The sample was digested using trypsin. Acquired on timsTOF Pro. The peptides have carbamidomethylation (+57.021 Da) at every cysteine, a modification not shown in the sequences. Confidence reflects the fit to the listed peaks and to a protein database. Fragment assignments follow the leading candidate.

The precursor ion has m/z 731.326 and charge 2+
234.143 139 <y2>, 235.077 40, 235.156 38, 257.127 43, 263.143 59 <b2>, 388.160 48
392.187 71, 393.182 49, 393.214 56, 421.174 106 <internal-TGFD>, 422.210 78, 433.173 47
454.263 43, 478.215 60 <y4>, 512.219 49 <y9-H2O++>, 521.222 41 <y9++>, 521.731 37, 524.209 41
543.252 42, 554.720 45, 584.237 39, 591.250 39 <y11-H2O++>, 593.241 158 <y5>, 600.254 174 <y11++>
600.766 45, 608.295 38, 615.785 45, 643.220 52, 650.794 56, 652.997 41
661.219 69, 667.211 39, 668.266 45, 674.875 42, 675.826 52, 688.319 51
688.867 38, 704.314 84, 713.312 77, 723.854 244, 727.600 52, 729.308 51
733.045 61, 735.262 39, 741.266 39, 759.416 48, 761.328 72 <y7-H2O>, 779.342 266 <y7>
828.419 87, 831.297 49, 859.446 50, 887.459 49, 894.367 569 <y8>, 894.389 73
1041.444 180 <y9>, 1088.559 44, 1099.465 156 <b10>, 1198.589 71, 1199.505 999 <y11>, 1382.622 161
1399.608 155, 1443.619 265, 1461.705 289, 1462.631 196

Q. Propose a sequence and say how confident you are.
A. YVTGFDSVDDESK (secure, 99%)